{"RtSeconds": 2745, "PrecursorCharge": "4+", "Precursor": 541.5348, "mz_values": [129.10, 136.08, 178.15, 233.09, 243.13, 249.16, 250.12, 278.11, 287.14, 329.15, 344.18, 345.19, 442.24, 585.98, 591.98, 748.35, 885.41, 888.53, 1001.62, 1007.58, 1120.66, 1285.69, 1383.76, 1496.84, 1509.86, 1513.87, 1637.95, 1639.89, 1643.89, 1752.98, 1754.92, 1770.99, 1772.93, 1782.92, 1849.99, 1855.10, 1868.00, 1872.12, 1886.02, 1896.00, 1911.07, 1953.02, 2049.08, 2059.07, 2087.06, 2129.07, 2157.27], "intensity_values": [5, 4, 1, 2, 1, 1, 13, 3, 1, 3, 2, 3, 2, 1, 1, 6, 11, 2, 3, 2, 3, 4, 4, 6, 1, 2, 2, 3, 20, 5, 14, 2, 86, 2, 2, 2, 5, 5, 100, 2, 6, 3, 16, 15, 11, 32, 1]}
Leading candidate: NYIEFTRILKHGAKDKDD
Confidence: 0.90
Close rivals: none found
PTMs: none
Chemical formula: C96H151N27O30
Precursor error: -0.9 ppm
Matched intensity: 66%
Backbone bonds with an ion: 6 of 17
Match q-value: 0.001
Observed mass: 2162.110 Da
Order not fixed by the main ion series: F5-K10, G12-D18
Marked peaks: 136.08 is imm(Y), 243.13 is internal-IE, 250.12 is y7+++, 278.11 is b2, 748.35 is y7, 885.41 is y8, 1643.89 is y14, 1754.92 is y15-H2O, 1772.93 is y15, 1868.00 is y16-H2O, 1886.02 is y16, 2049.08 is y17

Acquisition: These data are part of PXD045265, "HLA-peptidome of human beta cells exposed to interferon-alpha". Source species: Homo sapiens. These peptides were analyzed without prior protease digestion. These spectra were measured on Q Exactive HF.